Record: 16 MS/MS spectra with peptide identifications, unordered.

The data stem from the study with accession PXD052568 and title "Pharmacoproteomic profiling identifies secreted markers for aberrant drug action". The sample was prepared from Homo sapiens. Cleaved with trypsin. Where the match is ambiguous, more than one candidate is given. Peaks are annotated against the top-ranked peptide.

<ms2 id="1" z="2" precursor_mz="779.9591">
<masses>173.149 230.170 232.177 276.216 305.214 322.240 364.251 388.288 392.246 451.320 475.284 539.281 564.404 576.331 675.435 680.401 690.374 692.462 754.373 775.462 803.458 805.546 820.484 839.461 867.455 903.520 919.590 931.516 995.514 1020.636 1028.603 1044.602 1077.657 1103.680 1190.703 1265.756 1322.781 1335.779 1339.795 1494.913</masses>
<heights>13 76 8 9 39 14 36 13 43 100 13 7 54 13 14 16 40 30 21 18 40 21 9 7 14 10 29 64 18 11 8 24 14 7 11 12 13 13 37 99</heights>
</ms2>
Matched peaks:
451.320 → y1 +K[TMTpro]
564.404 → y2 +I
692.462 → y3 +Q
805.546 → y4 +L
919.590 → y5 +N
1020.636 → y6 +T
392.246 → b1 +[TMTpro]-S
539.281 → b2 +M[Oxidation]
754.373 → b4 +TN
867.455 → b5 +L
995.514 → b6 +Q
675.435 → y3-17
1103.680 → y7-64
475.284 → b2-64
576.331 → b3-64
690.374 → b4-64
803.458 → b5-64
931.516 → b6-64
1044.602 → b7-64
364.251 → a1
839.461 → a5
305.214 → cleaved tag
First choice: [TMTpro]-SM[Oxidation]TNLQIK[TMTpro] [99%]
PTMs: a TMTpro tag on the N-terminus, oxidation on M2 and a TMTpro tag on K8
Precursor mass error: -0.6 ppm
Neutral mass: 1557.904 Da
Order not fixed by the main ion series: none

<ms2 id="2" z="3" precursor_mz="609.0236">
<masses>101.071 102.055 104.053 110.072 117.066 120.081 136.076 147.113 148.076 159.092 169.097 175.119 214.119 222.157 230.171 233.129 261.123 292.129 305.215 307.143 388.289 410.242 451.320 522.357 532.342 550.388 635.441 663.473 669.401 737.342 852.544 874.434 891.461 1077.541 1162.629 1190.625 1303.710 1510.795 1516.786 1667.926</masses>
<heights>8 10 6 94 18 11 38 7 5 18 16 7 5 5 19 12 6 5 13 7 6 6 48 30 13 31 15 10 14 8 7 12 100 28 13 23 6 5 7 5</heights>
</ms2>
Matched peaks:
451.320 → y1 +K[TMTpro]
522.357 → y2 +A
635.441 → y3 +L
891.461 → b5
1077.541 → b6 +W
1190.625 → b7 +L
1303.710 → b8 +L
874.434 → b5-17
1162.629 → a7
159.092 → imm W
305.215 → cleaved tag
First choice: [TMTpro]-RNNSDWLLAK[TMTpro] [99%]
PTMs: a TMTpro tag on the N-terminus and a TMTpro tag on K10
Precursor mass error: -0.7 ppm
Neutral mass: 1824.049 Da
Order not fixed by the main ion series: R1-D5

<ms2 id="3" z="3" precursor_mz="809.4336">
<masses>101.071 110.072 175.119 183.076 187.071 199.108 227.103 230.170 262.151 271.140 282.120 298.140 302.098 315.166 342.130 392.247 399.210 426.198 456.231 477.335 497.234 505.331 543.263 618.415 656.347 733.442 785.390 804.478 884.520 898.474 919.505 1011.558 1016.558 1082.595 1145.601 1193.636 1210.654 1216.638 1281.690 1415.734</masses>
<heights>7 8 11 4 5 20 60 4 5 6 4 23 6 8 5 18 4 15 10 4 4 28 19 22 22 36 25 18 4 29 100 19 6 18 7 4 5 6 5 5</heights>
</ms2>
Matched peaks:
175.119 → y1 +R
262.151 → y2 +S
399.210 → y3 +H
456.231 → y4 +G
543.263 → y5 +S
656.347 → y6 +I
785.390 → y7 +E
898.474 → y8 +L
1011.558 → y9 +L
1082.595 → y10 +A
1210.654 → y11 +Q
1281.690 → y12 +A
392.247 → b1 +[TMTpro]-S
505.331 → b2 +I
618.415 → b3 +L
733.442 → b4 +D
804.478 → b5 +A
919.505 → b6 +D
1016.558 → b7 +P
1145.601 → b8 +E
1216.638 → b9 +A
1415.734 → b11 +QA
1193.636 → y11-17
477.335 → a2
187.071 → int DA
199.108 → int PE-28
227.103 → int PE
271.140 → int AQA
282.120 → int SGH
298.140 → int PEA
302.098 → int DAD
342.130 → int DPE
426.198 → int PEAQ
497.234 → int PEAQA
101.071 → imm Q
110.072 → imm H
First choice: [TMTpro]-SILDADPEAQALLEISGHSR [99%]
PTMs: a TMTpro tag on the N-terminus
Precursor mass error: +0.7 ppm
Neutral mass: 2425.279 Da
Order not fixed by the main ion series: none

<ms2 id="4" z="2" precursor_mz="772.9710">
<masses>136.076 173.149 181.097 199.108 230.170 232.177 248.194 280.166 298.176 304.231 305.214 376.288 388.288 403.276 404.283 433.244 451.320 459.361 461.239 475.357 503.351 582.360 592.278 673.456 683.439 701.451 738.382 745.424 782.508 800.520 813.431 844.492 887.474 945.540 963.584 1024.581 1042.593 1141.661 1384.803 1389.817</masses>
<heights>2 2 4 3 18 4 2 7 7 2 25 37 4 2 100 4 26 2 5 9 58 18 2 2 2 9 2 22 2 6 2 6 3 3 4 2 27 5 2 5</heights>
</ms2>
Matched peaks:
451.320 → y1 +K[TMTpro]
582.360 → y2 +M
745.424 → y3 +Y
844.492 → y4 +V
945.540 → y5 +T
1042.593 → y6 +P
1141.661 → y7 +V
404.283 → b1 +[TMTpro]-V
503.351 → b2 +V
701.451 → b4 +PT
800.520 → b5 +V
963.584 → b6 +Y
1024.581 → y6-18
683.439 → b4-18
782.508 → b5-18
376.288 → a1
475.357 → a2
673.456 → a4
181.097 → int PT-18
199.108 → int PT
280.166 → int VPT-18
298.176 → int VPT
461.239 → int PTVY
592.278 → int PTVYM
136.076 → imm Y
305.214 → cleaved tag
First choice: [TMTpro]-VVPTVYMK[TMTpro] [99%]
PTMs: a TMTpro tag on the N-terminus and a TMTpro tag on K8
Precursor mass error: -1.2 ppm
Neutral mass: 1543.927 Da
Order not fixed by the main ion series: none

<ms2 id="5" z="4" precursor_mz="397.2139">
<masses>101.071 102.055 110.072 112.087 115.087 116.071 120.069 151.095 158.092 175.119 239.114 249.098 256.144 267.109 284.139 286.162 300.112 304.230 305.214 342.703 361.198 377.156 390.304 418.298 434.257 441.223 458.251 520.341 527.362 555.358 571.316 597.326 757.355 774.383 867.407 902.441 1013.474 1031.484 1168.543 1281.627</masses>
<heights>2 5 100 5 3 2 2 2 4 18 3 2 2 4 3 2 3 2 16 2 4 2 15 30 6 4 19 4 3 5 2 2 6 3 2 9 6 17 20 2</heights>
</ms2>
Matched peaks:
175.119 → y1 +R
361.198 → y2 +W
458.251 → y3 +P
774.383 → y5 +C[Carbamidomethyl]R
902.441 → y6 +Q
1031.484 → y7 +E
1168.543 → y8 +H
418.298 → b1 +[TMTpro]-L
555.358 → b2 +H
342.703 → b3^2 +E
158.092 → y1-17
441.223 → y3-17
597.326 → y4-17
757.355 → y5-17
1013.474 → y7-18
390.304 → a1
527.362 → a2
239.114 → int HE-28
249.098 → int HE-18
256.144 → int PW-28
267.109 → int HE
284.139 → int PW
101.071 → imm Q
102.055 → imm E
110.072 → imm H
112.087 → imm R-17
305.214 → cleaved tag
First choice: [TMTpro]-LHEQC[Carbamidomethyl]RPWR [99%]
PTMs: a TMTpro tag on the N-terminus and carbamidomethylation on C5
Precursor mass error: -0.2 ppm
Neutral mass: 1584.826 Da
Order not fixed by the main ion series: C5-R6

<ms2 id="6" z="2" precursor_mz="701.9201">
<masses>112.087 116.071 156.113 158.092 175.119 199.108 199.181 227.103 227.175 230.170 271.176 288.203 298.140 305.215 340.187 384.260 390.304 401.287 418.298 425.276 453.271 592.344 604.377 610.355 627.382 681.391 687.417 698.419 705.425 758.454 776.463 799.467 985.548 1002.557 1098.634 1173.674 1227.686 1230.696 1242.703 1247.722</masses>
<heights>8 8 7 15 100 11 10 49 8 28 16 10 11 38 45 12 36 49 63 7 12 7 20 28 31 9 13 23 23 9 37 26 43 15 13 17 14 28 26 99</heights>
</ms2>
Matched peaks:
175.119 → y1 +R
288.203 → y2 +L
401.287 → y3 +L
627.382 → y5 +PE
698.419 → y6 +A
799.467 → y7 +T
985.548 → y8 +W
418.298 → b1 +[TMTpro]-L
604.377 → b2 +W
705.425 → b3 +T
776.463 → b4 +A
1002.557 → b6 +PE
158.092 → y1-17
271.176 → y2-17
384.260 → y3-17
610.355 → y5-17
681.391 → y6-17
687.417 → b3-18
758.454 → b4-18
390.304 → a1
199.108 → int PE-28
199.181 → int LL-28
227.103 → int PE
227.175 → int LL
298.140 → int APE
340.187 → int PEL
453.271 → int PELL
112.087 → imm R-17
305.215 → cleaved tag
First choice: [TMTpro]-LWTAPELLR [99%]
PTMs: a TMTpro tag on the N-terminus
Precursor mass error: -3.4 ppm
Neutral mass: 1401.826 Da
Order not fixed by the main ion series: P5-E6

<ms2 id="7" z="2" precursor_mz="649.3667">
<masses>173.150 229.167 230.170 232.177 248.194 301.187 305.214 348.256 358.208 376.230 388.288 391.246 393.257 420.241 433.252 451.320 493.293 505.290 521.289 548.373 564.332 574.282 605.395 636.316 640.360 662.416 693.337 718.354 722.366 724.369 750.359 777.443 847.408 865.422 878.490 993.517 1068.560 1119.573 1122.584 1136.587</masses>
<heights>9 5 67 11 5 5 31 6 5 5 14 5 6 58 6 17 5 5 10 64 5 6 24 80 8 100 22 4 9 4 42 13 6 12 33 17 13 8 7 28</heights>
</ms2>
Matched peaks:
451.320 → y1 +K[TMTpro]
548.373 → y2 +P
605.395 → y3 +G
662.416 → y4 +G
777.443 → y5 +D
878.490 → y6 +T
420.241 → b1 +[TMTpro]-D
521.289 → b2 +T
636.316 → b3 +D
693.337 → b4 +G
750.359 → b5 +G
847.408 → b6 +P
493.293 → a2
722.366 → a5
640.360 → prec-18^2
305.214 → cleaved tag
First choice: [TMTpro]-DTDGGPK[TMTpro] [99%]
PTMs: a TMTpro tag on the N-terminus and a TMTpro tag on K7
Precursor mass error: +1.4 ppm
Neutral mass: 1296.719 Da
Order not fixed by the main ion series: none

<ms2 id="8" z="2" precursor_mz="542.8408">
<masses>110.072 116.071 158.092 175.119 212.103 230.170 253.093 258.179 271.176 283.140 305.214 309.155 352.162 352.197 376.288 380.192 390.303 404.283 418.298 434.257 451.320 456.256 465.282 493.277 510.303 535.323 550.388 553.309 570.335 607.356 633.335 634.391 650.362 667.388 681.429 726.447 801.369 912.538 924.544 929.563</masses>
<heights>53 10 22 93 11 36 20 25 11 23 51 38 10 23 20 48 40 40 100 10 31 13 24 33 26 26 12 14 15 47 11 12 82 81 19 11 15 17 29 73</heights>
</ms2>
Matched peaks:
175.119 → y1 +R
570.335 → y5
667.388 → y6 +P
418.298 → b1 +[TMTpro]-L
726.447 → b4 +PPN
158.092 → y1-17
271.176 → y2-17
456.256 → y4-17
553.309 → y5-17
650.362 → y6-17
390.303 → a1
283.140 → int PNA
309.155 → int PPN
380.192 → int PPNA
493.277 → int PPNAL
305.214 → cleaved tag
First choice: [TMTpro]-LPPNALR [90%]
PTMs: a TMTpro tag on the N-terminus
Precursor mass error: -5.0 ppm
Neutral mass: 1083.667 Da
Order not fixed by the main ion series: P3-N4, A5-L6

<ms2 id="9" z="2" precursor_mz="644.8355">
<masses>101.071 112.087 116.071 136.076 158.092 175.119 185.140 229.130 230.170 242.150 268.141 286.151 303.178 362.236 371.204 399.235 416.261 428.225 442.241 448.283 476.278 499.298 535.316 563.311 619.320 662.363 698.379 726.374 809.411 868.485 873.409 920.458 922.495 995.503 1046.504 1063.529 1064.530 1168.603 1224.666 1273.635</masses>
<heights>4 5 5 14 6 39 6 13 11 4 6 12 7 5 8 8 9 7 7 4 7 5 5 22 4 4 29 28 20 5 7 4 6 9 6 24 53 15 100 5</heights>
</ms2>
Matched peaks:
175.119 → y1 +R
303.178 → y2 +Q
416.261 → y3 +I
362.236 → b1 +[TMTpro]-G
476.278 → b2 +N
563.311 → b3 +S
726.374 → b4 +Y
873.409 → b5 +M[Oxidation]
158.092 → y1-17
286.151 → y2-17
399.235 → y3-17
499.298 → y4-64
662.363 → y5-64
809.411 → b5-64
922.495 → b6-64
448.283 → a2
535.316 → a3
698.379 → a4
101.071 → imm Q
112.087 → imm R-17
136.076 → imm Y
First choice: [TMTpro]-GNSYM[Oxidation]IQR [99%]
PTMs: a TMTpro tag on the N-terminus and oxidation on M5
Precursor mass error: -0.1 ppm
Neutral mass: 1287.656 Da
Order not fixed by the main ion series: none

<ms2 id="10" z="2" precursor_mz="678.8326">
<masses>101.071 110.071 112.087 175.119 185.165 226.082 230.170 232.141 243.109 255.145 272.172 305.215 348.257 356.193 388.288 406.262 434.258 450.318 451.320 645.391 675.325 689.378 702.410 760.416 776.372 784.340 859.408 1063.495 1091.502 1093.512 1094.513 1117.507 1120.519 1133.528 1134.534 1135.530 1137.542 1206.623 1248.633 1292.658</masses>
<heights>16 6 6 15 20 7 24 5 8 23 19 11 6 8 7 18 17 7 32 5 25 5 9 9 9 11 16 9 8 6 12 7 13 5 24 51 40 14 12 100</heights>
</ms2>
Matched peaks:
175.119 → y1 +R
272.172 → y2 +P
675.325 → y6
776.372 → y7 +T
434.258 → b1 +[TMTpro]-E
255.145 → y2-17
356.193 → y3-17
859.408 → y8-64
689.378 → b4-64
760.416 → b5-64
406.262 → a1
112.087 → imm R-17
305.215 → cleaved tag
First choice: [TMTpro]-EM[Oxidation]TAAC[Carbamidomethyl]TPR [99%]
PTMs: a TMTpro tag on the N-terminus, oxidation on M2 and carbamidomethylation on C6
Precursor mass error: +0.6 ppm
Neutral mass: 1355.651 Da
Order not fixed by the main ion series: A4-T7

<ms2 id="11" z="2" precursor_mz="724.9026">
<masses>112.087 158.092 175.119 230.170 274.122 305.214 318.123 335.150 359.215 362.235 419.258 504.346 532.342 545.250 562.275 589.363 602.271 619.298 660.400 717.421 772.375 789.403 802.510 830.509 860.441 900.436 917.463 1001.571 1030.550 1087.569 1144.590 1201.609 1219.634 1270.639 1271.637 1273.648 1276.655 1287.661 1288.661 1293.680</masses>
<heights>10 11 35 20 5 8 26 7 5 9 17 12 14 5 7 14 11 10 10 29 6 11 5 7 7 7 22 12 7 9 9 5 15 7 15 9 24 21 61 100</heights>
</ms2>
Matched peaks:
175.119 → y1 +R
335.150 → y2 +C[Carbamidomethyl]
562.275 → y5 +GGL
619.298 → y6 +G
789.403 → y8 +GL
860.441 → y9 +A
917.463 → y10 +G
1030.550 → y11 +I
1087.569 → y12 +G
362.235 → b1 +[TMTpro]-G
419.258 → b2 +G
532.342 → b3 +I
589.363 → b4 +G
660.400 → b5 +A
717.421 → b6 +G
830.509 → b7 +L
1001.571 → b10 +GGG
158.092 → y1-17
318.123 → y2-17
545.250 → y5-17
602.271 → y6-17
772.375 → y8-17
900.436 → y10-17
504.346 → a3
802.510 → a7
274.122 → int LC[Carbamidomethyl]
112.087 → imm R-17
305.214 → cleaved tag
First choice: [TMTpro]-GGIGAGLGGGLC[Carbamidomethyl]R [99%]
PTMs: a TMTpro tag on the N-terminus and carbamidomethylation on C12
Precursor mass error: +1.1 ppm
Neutral mass: 1447.791 Da
Order not fixed by the main ion series: none

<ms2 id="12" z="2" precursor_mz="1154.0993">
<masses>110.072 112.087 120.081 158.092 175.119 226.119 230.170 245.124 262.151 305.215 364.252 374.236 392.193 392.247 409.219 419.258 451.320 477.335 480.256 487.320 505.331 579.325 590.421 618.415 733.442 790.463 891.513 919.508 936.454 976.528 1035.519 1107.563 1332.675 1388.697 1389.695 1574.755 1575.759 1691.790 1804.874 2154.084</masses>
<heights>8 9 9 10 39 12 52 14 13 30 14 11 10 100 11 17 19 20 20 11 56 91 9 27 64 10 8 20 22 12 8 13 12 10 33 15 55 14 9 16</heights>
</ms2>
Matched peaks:
175.119 → y1 +R
262.151 → y2 +S
409.219 → y3 +F
480.256 → y4 +A
579.325 → y5 +V
936.454 → y9
1035.519 → y10 +V
1388.697 → y14
1574.755 → y16 +GE
392.247 → b1 +[TMTpro]-S
505.331 → b2 +L
618.415 → b3 +L
733.442 → b4 +D
790.463 → b5 +G
919.508 → b6 +E
976.528 → b7 +G
158.092 → y1-17
245.124 → y2-17
392.193 → y3-17
487.320 → b2-18
364.252 → a1
477.335 → a2
590.421 → a3
891.513 → a6
226.119 → int PQ
112.087 → imm R-17
120.081 → imm F
305.215 → cleaved tag
First choice: [TMTpro]-SLLDGEGPQAVGGQDVAFSR [99%]
PTMs: a TMTpro tag on the N-terminus
Precursor mass error: +0.6 ppm
Neutral mass: 2306.184 Da
Order not fixed by the main ion series: P8-A10, G12-D15

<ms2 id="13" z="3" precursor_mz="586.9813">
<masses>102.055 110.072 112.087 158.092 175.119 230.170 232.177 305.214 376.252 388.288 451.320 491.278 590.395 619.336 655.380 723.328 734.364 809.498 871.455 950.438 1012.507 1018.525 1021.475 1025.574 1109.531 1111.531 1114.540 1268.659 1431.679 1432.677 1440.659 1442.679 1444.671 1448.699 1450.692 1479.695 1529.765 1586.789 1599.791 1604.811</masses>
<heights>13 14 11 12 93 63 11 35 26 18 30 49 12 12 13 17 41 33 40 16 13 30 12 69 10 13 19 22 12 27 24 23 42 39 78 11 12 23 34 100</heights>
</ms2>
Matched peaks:
175.119 → y1 +R
809.498 → y4 +AMK[TMTpro]
1025.574 → y6 +SE
1268.659 → y8 +QD
376.252 → b1 +[TMTpro]-A
491.278 → b2 +D
619.336 → b3 +Q
734.364 → b4 +D
950.438 → b6 +SE
1021.475 → b7 +A
158.092 → y1-17
590.395 → y2-17
102.055 → imm E
112.087 → imm R-17
305.214 → cleaved tag
First choice: [TMTpro]-ADQDSEAMK[TMTpro]R [99%]
PTMs: a TMTpro tag on the N-terminus and a TMTpro tag on K9
Precursor mass error: -0.4 ppm
Neutral mass: 1757.922 Da
Order not fixed by the main ion series: S5-E6, M8-K9

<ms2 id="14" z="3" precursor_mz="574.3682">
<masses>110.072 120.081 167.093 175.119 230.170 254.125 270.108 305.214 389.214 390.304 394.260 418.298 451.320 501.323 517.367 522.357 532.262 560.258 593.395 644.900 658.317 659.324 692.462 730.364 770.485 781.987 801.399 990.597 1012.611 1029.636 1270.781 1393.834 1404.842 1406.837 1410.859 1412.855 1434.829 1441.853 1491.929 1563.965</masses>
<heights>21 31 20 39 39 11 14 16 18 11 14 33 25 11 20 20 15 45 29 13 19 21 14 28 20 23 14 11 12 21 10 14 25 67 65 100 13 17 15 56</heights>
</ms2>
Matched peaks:
451.320 → y1 +K[TMTpro]
522.357 → y2 +A
593.395 → y3 +A
692.462 → y4 +V
418.298 → b1 +[TMTpro]-I
517.367 → b2 +V
394.260 → b4^2 +NR
1029.636 → b6 +LE
1270.781 → b9 +VAA
770.485 → b4-17
1012.611 → b6-17
390.304 → a1
305.214 → cleaved tag
First choice: [TMTpro]-IVNRLEVAAK[TMTpro] [99%]
PTMs: a TMTpro tag on the N-terminus and a TMTpro tag on K10
Precursor mass error: -1.7 ppm
Neutral mass: 1720.083 Da
Order not fixed by the main ion series: N3-R4, L5-E6

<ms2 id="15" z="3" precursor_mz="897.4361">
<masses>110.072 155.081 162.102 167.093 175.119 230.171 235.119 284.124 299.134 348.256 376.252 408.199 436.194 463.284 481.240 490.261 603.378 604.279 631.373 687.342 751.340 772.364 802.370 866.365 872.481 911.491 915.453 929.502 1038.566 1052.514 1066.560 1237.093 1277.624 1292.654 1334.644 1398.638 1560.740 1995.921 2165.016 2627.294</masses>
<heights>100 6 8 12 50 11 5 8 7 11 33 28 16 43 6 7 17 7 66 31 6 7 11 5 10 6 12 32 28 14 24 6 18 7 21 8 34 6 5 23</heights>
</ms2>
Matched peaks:
175.119 → y1 +R
490.261 → y4 +SLD
751.340 → y6 +M[Oxidation]N
866.365 → y7 +D
1398.638 → y13
376.252 → b1 +[TMTpro]-A
463.284 → b2 +S
631.373 → b4 +PA
872.481 → b7 +PGS
929.502 → b8 +G
1066.560 → b9 +H
1292.654 → b11 +PE
687.342 → y6-64
802.370 → y7-64
915.453 → y8-64
1052.514 → y9-64
1277.624 → y12-64
1334.644 → y13-64
1560.740 → y15-64
1995.921 → y20-64
911.491 → b8-18
348.256 → a1
603.378 → a4
1038.566 → a9
155.081 → int PG
235.119 → int HP
284.124 → int PEG
299.134 → int PGSG
436.194 → int PGSGH
110.072 → imm H
First choice: [TMTpro]-ASPAPGSGHPEGPGAHLDM[Oxidation]NSLDR [90%]
PTMs: a TMTpro tag on the N-terminus and oxidation on M19
Precursor mass error: +0.9 ppm
Neutral mass: 2689.286 Da
Order not fixed by the main ion series: P3-A4, P5-S7, P10-E11, G12-L17, M19-N20, S21-D23

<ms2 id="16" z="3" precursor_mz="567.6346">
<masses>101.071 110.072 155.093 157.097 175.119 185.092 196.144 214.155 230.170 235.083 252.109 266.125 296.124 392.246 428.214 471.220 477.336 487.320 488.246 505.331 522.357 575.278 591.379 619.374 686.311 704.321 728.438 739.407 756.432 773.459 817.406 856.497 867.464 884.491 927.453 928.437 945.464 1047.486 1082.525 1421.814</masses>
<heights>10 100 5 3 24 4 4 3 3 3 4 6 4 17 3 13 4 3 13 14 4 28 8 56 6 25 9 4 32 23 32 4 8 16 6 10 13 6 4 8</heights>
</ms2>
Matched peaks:
175.119 → y1 +R
488.246 → y4 +PSE
575.278 → y5 +S
704.321 → y6 +E
817.406 → y7 +I
945.464 → y8 +Q
1082.525 → y9 +H
392.246 → b1 +[TMTpro]-S
505.331 → b2 +I
619.374 → b3 +N
756.432 → b4 +H
884.491 → b5 +Q
471.220 → y4-17
686.311 → y6-18
927.453 → y8-18
928.437 → y8-17
487.320 → b2-18
739.407 → b4-17
867.464 → b5-17
477.336 → a2
591.379 → a3
728.438 → a4
856.497 → a5
157.097 → int SP-28
185.092 → int SP
252.109 → int NH
266.125 → int HQ
101.071 → imm Q
110.072 → imm H
First choice: [TMTpro]-SINHQIESPSER [99%]
PTMs: a TMTpro tag on the N-terminus
Precursor mass error: +0.3 ppm
Neutral mass: 1699.882 Da
Order not fixed by the main ion series: P9-E11